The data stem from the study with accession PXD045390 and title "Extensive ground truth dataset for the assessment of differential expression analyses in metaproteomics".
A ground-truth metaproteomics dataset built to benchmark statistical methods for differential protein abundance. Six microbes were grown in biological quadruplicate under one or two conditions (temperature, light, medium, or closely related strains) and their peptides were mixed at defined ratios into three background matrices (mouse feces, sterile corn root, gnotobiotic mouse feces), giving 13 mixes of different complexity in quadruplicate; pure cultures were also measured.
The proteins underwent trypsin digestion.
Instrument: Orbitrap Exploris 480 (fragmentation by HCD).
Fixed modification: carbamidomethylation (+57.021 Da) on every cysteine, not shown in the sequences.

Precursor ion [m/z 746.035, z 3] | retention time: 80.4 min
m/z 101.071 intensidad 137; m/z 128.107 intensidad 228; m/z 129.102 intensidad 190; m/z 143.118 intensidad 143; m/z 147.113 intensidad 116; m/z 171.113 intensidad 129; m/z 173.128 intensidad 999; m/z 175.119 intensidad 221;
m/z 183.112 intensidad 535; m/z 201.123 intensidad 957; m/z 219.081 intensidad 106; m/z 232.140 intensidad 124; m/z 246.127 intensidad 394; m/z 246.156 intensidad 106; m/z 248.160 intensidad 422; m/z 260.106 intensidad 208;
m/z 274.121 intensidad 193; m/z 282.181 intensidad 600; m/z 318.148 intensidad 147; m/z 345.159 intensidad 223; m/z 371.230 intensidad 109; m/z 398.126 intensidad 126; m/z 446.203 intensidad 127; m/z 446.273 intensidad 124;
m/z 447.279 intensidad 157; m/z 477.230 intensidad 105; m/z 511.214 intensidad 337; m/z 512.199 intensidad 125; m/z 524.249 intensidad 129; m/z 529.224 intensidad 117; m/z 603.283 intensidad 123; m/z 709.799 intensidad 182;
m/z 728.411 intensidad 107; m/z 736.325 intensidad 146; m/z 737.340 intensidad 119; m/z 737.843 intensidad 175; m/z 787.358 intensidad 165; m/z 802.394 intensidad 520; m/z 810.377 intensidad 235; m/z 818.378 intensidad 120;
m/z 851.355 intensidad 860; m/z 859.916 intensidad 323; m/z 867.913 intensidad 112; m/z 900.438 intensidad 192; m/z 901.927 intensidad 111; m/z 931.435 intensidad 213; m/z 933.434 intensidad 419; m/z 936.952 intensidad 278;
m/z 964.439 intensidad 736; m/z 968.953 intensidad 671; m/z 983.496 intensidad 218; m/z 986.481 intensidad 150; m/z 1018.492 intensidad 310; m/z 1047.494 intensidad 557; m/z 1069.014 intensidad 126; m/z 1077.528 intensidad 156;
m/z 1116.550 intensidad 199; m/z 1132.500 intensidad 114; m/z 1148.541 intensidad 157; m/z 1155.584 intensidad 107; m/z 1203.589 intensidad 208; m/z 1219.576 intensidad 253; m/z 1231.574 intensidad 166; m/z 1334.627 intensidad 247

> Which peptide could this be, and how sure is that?
VTVAM[Oxidation]VDAVMSGKEPEVNDTK
Confidence: probable
Runners-up: VTVAMVDAVM[Oxidation]SGKEPEVNDTK (unlikely)
These differ only in where the modification sits.

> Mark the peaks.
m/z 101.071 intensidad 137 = ?; m/z 128.107 intensidad 228 = ?; m/z 129.102 intensidad 190 = y1-H2O; m/z 143.118 intensidad 143 = int VA-CO; m/z 147.113 intensidad 116 = y1; m/z 171.113 intensidad 129 = int VA; m/z 173.128 intensidad 999 = a2; m/z 175.119 intensidad 221 = ?;
m/z 183.112 intensidad 535 = b2-H2O; m/z 201.123 intensidad 957 = b2; m/z 219.081 intensidad 106 = int AM[Oxidation]; m/z 232.140 intensidad 124 = ?; m/z 246.127 intensidad 394 = ?; m/z 246.156 intensidad 106 = ?; m/z 248.160 intensidad 422 = y2; m/z 260.106 intensidad 208 = ?;
m/z 274.121 intensidad 193 = ?; m/z 282.181 intensidad 600 = b3-H2O; m/z 318.148 intensidad 147 = int VAM[Oxidation]; m/z 345.159 intensidad 223 = ?; m/z 371.230 intensidad 109 = b4; m/z 398.126 intensidad 126 = ?; m/z 446.203 intensidad 127 = ?; m/z 446.273 intensidad 124 = ?;
m/z 447.279 intensidad 157 = ?; m/z 477.230 intensidad 105 = y4; m/z 511.214 intensidad 337 = ?; m/z 512.199 intensidad 125 = ?; m/z 524.249 intensidad 129 = ?; m/z 529.224 intensidad 117 = ?; m/z 603.283 intensidad 123 = ?; m/z 709.799 intensidad 182 = ?;
m/z 728.411 intensidad 107 = ?; m/z 736.325 intensidad 146 = ?; m/z 737.340 intensidad 119 = ?; m/z 737.843 intensidad 175 = ?; m/z 787.358 intensidad 165 = ?; m/z 802.394 intensidad 520 = y7; m/z 810.377 intensidad 235 = y15++; m/z 818.378 intensidad 120 = ?;
m/z 851.355 intensidad 860 = ?; m/z 859.916 intensidad 323 = y16++; m/z 867.913 intensidad 112 = ?; m/z 900.438 intensidad 192 = ?; m/z 901.927 intensidad 111 = ?; m/z 931.435 intensidad 213 = y8; m/z 933.434 intensidad 419 = y17++; m/z 936.952 intensidad 278 = y18-CH4SO++;
m/z 964.439 intensidad 736 = ?; m/z 968.953 intensidad 671 = y18++; m/z 983.496 intensidad 218 = ?; m/z 986.481 intensidad 150 = y19-CH4SO++; m/z 1018.492 intensidad 310 = y19++; m/z 1047.494 intensidad 557 = ?; m/z 1069.014 intensidad 126 = y20++; m/z 1077.528 intensidad 156 = ?;
m/z 1116.550 intensidad 199 = y10; m/z 1132.500 intensidad 114 = ?; m/z 1148.541 intensidad 157 = ?; m/z 1155.584 intensidad 107 = ?; m/z 1203.589 intensidad 208 = y11; m/z 1219.576 intensidad 253 = ?; m/z 1231.574 intensidad 166 = ?; m/z 1334.627 intensidad 247 = y12
Probable second peptide in the scan: EGDNLLDM[Oxidation]DEVAR [z=2] - y1 175.119, y2 246.156, b5 529.224, y6 736.325, y7 851.355, y8 964.439, y9 1077.528